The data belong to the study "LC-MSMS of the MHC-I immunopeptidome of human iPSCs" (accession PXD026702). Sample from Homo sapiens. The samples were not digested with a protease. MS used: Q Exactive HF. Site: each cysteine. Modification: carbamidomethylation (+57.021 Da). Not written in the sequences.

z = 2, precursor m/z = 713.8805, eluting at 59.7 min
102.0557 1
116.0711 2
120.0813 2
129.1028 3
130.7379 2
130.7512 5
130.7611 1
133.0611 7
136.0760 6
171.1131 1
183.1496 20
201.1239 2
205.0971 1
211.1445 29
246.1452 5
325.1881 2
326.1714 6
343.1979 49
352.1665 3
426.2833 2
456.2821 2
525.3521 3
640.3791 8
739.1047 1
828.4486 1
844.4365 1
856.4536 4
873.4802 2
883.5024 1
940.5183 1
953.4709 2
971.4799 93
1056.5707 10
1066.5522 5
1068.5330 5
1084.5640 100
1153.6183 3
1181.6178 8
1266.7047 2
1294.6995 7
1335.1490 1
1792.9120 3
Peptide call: IRGVVDSEDLPLN (probable); IRGVVDSEDIPLN (outside chance)
I/L variants: identical fragment masses.
Mods: none; Molecular formula: C61H103N17O22; Calculated monoisotopic mass: 1425.7464 Da; Bond coverage: 8 of 12; Precursor neutral mass: 1425.746 Da; Order taken from the database: I1-V4, S7-E8
Matched peaks, assuming the first: 133.0611 y1+; 246.1452 y2+; 343.1979 y3+; 456.2821 y4+; 426.2833 b4+; 525.3521 b5+; 640.3791 b6+; 856.4536 b8+; 971.4799 b9+; 1084.5640 b10+; 1181.6178 b11+; 1294.6995 b12+; 325.1881 y3-H2O+; 326.1714 y3-NH3+; 953.4709 b9-H2O+; 1066.5522 b10-H2O+; 1056.5707 a10+; 1153.6183 a11+; 1266.7047 a12+; 183.1496 internal LP-CO; 211.1445 internal LP; 102.0557 imm E